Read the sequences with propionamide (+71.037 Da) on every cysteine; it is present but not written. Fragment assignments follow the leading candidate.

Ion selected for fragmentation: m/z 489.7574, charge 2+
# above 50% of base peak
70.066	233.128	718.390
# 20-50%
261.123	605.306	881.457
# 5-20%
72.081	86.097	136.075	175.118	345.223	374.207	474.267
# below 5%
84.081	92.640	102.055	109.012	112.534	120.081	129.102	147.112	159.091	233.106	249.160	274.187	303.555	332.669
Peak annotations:
70.066  imm(P)
72.081  imm(V)
86.097  imm(L/I)
102.055  imm(E)
136.075  imm(Y)
175.118  y1
233.128  a2
261.123  b2
274.187  y2
345.223  y3
374.207  b3
474.267  y4
605.306  y5
718.390  y6
881.457  y7
Top hit: PYLMEAVR (prob. 99%)
Modifications: none
Theoretical neutral mass: 977.5004 Da
Precursor mass error: -0.2 ppm
Bonds covered: 7 of 7
Specificity: one end was not made by the enzyme

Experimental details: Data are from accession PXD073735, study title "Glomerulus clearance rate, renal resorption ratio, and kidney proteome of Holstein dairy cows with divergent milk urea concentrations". Sampled organism(s): Bos taurus. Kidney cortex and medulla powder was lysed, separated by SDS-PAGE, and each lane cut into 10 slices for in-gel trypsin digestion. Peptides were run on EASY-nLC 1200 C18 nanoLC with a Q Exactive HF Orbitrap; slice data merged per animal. Recorded for this sample: strain: German Holstein; material: kidney cortex and medulla; medium: total mixed ration, 15% crude protein. Enzyme: trypsin. Instrument = Q Exactive HF.